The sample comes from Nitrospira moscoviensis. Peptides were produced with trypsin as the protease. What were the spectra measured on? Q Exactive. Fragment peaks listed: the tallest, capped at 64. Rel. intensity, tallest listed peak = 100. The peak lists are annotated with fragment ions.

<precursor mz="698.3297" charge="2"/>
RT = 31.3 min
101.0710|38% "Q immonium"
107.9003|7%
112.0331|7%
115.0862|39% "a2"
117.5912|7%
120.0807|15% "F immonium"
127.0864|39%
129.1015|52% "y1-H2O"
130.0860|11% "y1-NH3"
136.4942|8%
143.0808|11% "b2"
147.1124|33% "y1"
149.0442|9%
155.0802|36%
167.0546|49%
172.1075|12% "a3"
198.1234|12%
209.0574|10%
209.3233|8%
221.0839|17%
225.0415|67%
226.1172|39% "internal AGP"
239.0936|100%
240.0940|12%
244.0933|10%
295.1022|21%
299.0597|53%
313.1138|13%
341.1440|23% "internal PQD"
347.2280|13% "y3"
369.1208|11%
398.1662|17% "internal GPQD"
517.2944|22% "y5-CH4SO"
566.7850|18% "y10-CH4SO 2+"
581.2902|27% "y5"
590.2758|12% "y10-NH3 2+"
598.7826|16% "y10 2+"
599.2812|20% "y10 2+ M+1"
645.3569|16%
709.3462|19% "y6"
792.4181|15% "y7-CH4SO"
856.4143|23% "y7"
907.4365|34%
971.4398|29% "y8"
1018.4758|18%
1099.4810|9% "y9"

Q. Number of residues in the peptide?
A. It has 13 residues.

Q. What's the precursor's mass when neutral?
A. Using (m/z − 1.00728) × 2, the mass is 1394.645 Da.

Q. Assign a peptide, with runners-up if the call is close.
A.
1) AAGPQDFQSM(+15.99)TVK (0.99)

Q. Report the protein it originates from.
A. CBS domain-containing protein (NITMOv2_3859, A0A0K2GH30), residues 9 to 21.

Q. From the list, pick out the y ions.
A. y1, y3, y5, y6, y7, y8, y9 and y10.